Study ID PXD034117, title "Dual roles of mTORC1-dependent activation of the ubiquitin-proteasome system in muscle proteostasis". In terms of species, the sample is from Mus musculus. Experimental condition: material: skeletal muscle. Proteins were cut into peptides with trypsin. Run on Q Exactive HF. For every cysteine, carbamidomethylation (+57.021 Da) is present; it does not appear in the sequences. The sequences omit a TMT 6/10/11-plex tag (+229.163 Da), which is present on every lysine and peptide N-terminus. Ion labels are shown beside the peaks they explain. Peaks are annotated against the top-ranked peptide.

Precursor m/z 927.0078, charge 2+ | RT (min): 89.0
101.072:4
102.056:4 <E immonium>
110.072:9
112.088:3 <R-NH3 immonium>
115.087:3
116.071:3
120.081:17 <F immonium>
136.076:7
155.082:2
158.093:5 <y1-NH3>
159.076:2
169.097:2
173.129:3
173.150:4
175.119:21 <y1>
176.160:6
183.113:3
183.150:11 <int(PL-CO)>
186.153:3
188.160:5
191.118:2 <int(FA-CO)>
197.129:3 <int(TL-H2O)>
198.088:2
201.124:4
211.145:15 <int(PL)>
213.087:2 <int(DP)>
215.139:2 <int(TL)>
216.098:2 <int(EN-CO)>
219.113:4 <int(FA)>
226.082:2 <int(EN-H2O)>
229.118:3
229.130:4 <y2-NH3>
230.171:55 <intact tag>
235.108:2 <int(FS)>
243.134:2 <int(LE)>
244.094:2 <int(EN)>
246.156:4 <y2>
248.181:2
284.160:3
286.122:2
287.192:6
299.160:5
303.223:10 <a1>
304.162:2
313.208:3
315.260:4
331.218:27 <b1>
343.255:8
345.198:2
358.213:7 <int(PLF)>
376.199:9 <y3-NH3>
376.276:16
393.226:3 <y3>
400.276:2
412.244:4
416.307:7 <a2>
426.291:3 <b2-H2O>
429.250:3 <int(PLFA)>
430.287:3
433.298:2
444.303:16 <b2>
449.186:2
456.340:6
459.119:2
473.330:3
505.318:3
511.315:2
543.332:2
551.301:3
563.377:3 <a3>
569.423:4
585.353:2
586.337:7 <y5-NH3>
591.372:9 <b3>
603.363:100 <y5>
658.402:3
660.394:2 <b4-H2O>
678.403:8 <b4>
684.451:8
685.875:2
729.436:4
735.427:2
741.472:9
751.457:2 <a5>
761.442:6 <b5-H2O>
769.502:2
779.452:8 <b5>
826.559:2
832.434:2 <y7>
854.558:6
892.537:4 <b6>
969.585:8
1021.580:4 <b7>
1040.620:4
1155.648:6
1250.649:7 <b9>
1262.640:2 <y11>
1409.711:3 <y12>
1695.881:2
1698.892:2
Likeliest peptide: TIFSTLENDPLFAR
Assignment confidence: high
Molecular formula: C82[13C]4H134N19[15N]O25 | Monoisotopic mass: 1851.9934 Da | Mass error: +4.1 ppm | Matched intensity: 66% | Backbone bonds with an ion: 11 of 13 | From protein: Peroxisomal acyl-coenzyme A oxidase 3 (Acox3, Q9EPL9) | Taxon: Mus musculus | Observed mass: 1852.001 Da